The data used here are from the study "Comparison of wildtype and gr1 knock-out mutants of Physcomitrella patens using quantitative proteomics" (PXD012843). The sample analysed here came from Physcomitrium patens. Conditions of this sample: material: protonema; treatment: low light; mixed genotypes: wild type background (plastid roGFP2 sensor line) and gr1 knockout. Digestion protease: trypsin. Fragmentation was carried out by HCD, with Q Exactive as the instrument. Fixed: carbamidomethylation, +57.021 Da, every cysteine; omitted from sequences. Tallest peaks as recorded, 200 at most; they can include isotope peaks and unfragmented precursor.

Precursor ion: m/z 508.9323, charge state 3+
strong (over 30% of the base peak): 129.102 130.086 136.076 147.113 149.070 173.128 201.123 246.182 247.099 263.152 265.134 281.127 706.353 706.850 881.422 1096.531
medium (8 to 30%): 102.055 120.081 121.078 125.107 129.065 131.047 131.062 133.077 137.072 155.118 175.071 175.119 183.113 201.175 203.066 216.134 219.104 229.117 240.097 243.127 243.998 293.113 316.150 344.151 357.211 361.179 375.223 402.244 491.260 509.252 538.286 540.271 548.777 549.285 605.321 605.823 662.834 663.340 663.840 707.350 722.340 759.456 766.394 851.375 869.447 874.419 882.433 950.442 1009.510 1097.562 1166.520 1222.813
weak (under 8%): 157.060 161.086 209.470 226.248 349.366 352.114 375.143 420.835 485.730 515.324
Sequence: LSDLSKDDLYEVK [0.99]
Precursor mass error: +2.1 ppm
Explained intensity: 55%
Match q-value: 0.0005
Measured neutral mass: 1523.775 Da
Peak identities: 102.055 is imm E, 129.102 is y1-H2O, 130.086 is y1-NH3, 136.076 is imm Y, 147.113 is y1, 173.128 is a2, 175.071 is int SD-CO, 183.113 is b2-H2O, 201.123 is b2, 203.066 is int SD, 216.134 is int SK, 229.117 is int DL, 246.182 is y2, 293.113 is int YE, 316.150 is b3, 357.211 is y3-H2O, 375.223 is y3, 538.286 is y4, 540.271 is y9-NH3++, 548.777 is y9++, 605.321 is y10++, 605.823 is y10++ isotope, 662.834 is y11++, 663.340 is y11++ isotope, 663.840 is y11++ 2nd isotope, 706.353 is y12++, 706.850 is y12++ isotope, 707.350 is y12++ 2nd isotope, 766.394 is y6, 874.419 is b8, 881.422 is y7, 882.433 is y7 isotope, 1009.510 is y8